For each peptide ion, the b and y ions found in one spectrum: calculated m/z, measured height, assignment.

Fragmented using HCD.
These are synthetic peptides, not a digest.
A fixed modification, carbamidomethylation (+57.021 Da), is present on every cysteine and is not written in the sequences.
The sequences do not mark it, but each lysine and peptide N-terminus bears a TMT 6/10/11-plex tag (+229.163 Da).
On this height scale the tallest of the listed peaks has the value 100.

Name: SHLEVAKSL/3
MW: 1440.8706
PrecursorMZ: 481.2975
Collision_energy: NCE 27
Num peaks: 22
110.071 2 immonium H
132.102 2 y1
219.134 5 y2
227.634 6 b2^2+
284.176 14 b3^2+
317.202 1 b1
348.698 100 b4^2+
373.752 4 y5^2+
398.232 48 b5^2+
433.750 13 b6^2+
438.274 6 y6^2+
454.261 41 b2
494.816 2 y7^2+
567.345 10 b3
576.392 28 y3
612.379 7 b7^2+
647.429 45 y4
655.895 1 b8^2+
696.388 13 b4
746.497 27 y5
795.456 1 b5
875.540 9 y6

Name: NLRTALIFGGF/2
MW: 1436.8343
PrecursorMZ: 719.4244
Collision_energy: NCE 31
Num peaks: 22
166.086 43 y1
223.108 25 y2
280.129 16 y3
344.213 6 b1
393.245 8 b5^2+
427.198 22 y4
449.787 31 b6^2+
457.297 3 b2
506.329 64 b7^2+
540.282 3 y5
579.863 78 b8^2+
608.374 64 b9^2+
636.885 100 b10^2+
714.446 2 b4
785.483 4 b5
898.567 29 b6
981.552 4 y9
1011.651 50 b7
1094.636 9 y10
1158.720 20 b8
1215.741 8 b9
1272.763 11 b10

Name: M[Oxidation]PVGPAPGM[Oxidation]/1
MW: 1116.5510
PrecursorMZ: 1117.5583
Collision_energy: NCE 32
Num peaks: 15
166.053 5 y1
223.075 4 y2
320.127 96 y3
377.206 100 b1
391.165 5 y4
474.258 11 b2
488.217 20 y5
545.239 31 y6
573.327 74 b3
630.348 49 b4
644.307 4 y7
727.401 5 b5
741.360 90 y8
798.438 73 b6
952.512 6 b8

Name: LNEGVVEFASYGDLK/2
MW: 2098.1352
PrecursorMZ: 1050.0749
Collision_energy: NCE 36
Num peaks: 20
343.254 64 b1
376.276 89 y1
457.297 25 b2
489.360 100 y2
586.340 34 b3
604.387 11 y3
643.361 38 b4
661.408 30 y4
742.430 71 b5
824.472 29 y5
841.498 41 b6
911.504 35 y6
970.541 44 b7
982.541 27 y7
1117.609 26 b8
1129.609 29 y8
1188.646 12 b9
1258.652 29 y9
1357.720 24 y10
1610.790 15 b13

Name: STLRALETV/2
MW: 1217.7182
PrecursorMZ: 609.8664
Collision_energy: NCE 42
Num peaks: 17
118.086 31 y1
219.134 72 y2
317.202 34 b1
344.221 100 b4^2+
348.177 3 y3
379.740 28 b5^2+
418.250 75 b2
436.282 25 b6^2+
500.803 100 b7^2+
531.334 62 b3
551.327 38 b8^2+
687.435 9 b4
688.399 9 y6
758.472 3 b5
801.483 16 y7
902.531 22 y8
1000.599 9 b7

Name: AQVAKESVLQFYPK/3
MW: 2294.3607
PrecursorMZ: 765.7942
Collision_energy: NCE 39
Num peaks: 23
237.168 3 y2^2+
301.207 12 b1
376.276 19 y1
429.266 16 b2
473.328 100 y2
478.818 7 b5^2+
528.334 10 b3
543.340 20 b6^2+
586.856 35 b7^2+
599.371 7 b4
636.392 47 y3
692.932 24 b9^2+
756.961 41 b10^2+
783.460 11 y4
830.495 10 b11^2+
884.524 2 y11^2+
911.519 5 y5
912.027 3 b12^2+
956.629 2 b5
1024.603 4 y6
1085.672 3 b6
1172.704 2 b7
1210.703 1 y8

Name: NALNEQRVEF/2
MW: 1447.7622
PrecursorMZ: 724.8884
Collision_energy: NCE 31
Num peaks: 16
166.086 8 y1
295.129 3 y2
344.213 39 b1
394.197 2 y3
415.250 43 b2
528.293 42 b7^2+
550.298 7 y4
577.828 13 b8^2+
642.349 100 b9^2+
678.357 76 y5
771.420 74 b5
807.400 6 y6
899.478 17 b6
921.442 18 y7
1034.526 19 y8
1105.564 25 y9

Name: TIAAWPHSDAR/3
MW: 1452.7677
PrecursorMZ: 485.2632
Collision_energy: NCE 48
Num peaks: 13
175.119 25 y1
246.156 97 y2
293.141 9 y5^2+
331.218 57 b1
361.183 5 y3
444.302 74 b2
448.215 16 y4
515.339 100 b3
585.274 13 y5
586.376 35 b4
682.327 10 y6
772.456 1 b5
939.443 1 y8

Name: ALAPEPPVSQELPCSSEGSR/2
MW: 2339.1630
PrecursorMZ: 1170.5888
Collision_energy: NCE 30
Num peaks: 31
175.119 3 y1
301.207 20 b1
319.172 9 y3
414.291 48 b2
448.215 1 y4
485.328 100 b3
535.247 3 y5
582.381 3 b4
622.279 2 y6
711.424 56 b5
808.477 3 b6
815.380 32 y15^2+
879.362 26 y8
928.428 7 y17^2+
963.947 3 y18^2+
992.447 12 y9
1004.598 6 b8
1020.489 1 y19^2+
1091.630 2 b9
1121.489 4 y10
1219.688 2 b10
1249.548 4 y11
1336.580 10 y12
1348.731 8 b11
1435.648 1 y13
1461.815 14 b12
1532.701 7 y14
1629.754 52 y15
1758.796 3 y16
1855.849 55 y17
1926.886 11 y18

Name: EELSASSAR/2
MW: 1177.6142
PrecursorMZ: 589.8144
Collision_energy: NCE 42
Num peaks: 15
175.119 100 y1
246.156 11 y2
333.188 6 y3
359.213 37 b1
420.220 8 y4
488.255 60 b2
491.257 11 y5
578.289 18 y6
601.339 40 b3
688.371 50 b4
691.373 32 y7
759.409 31 b5
820.416 27 y8
846.441 21 b6
933.473 10 b7

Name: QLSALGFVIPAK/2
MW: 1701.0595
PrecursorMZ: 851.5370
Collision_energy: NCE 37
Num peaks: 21
358.229 32 b1
376.276 22 y1
447.313 3 y2
471.313 17 b2
544.366 100 y3
558.345 20 b3
629.382 25 b4
657.450 19 y4
742.466 20 b5
756.518 6 y5
799.488 23 b6
903.586 4 y6
946.556 29 b7
960.608 11 y7
1045.624 30 b8
1073.692 5 y8
1144.729 2 y9
1158.708 18 b9
1231.761 4 y10
1326.798 1 b11
1344.845 3 y11

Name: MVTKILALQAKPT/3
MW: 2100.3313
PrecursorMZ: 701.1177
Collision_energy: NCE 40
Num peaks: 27
217.118 30 y2
361.211 44 b1
459.796 77 b4^2+
460.279 48 b2
516.338 79 b5^2+
561.327 12 b3
572.880 96 b6^2+
574.376 20 y3
608.399 100 b7^2+
645.413 31 y4
664.941 46 b8^2+
728.970 50 b9^2+
764.488 30 b10^2+
771.013 3 y10^2+
773.472 26 y5
821.537 6 y11^2+
871.071 5 y12^2+
886.556 16 y6
918.585 12 b4
957.593 16 y7
1031.669 14 b5
1070.677 10 y8
1144.753 12 b6
1183.761 4 y9
1215.790 11 b7
1328.874 6 b8
1456.933 3 b9

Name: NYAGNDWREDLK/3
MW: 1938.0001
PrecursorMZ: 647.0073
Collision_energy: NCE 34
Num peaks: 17
344.213 7 b1
376.276 8 y1
445.269 2 y5^2+
489.360 13 y2
507.276 5 b2
538.309 100 y6^2+
578.314 4 b3
603.796 2 b8^2+
604.387 4 y3
635.335 3 b4
681.354 1 y9^2+
716.873 1 y10^2+
725.831 7 b10^2+
733.429 6 y4
749.378 3 b5
798.404 2 y11^2+
864.405 34 b6

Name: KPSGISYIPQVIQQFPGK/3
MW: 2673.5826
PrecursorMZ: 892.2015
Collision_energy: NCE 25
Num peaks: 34
265.679 3 y3^2+
339.213 1 y4^2+
376.276 4 y1
433.297 4 y2
467.271 3 y6^2+
471.313 1 b5^2+
514.829 3 b6^2+
530.350 77 y3
587.428 6 b1
596.361 33 b7^2+
652.903 100 b8^2+
677.418 37 y4
685.903 46 y10^2+
701.429 1 b9^2+
742.445 3 y11^2+
765.458 23 b10^2+
805.477 19 y5
814.992 37 b11^2+
871.534 27 b12^2+
933.536 19 y6
935.564 21 b13^2+
941.618 1 b5
999.593 29 b14^2+
1028.651 1 b6
1046.620 16 y7
1073.127 24 b15^2+
1145.688 4 y8
1191.714 6 b7
1273.747 1 y9
1304.798 37 b8
1370.799 21 y10
1529.909 1 b10
1628.978 3 b11
1742.062 1 b12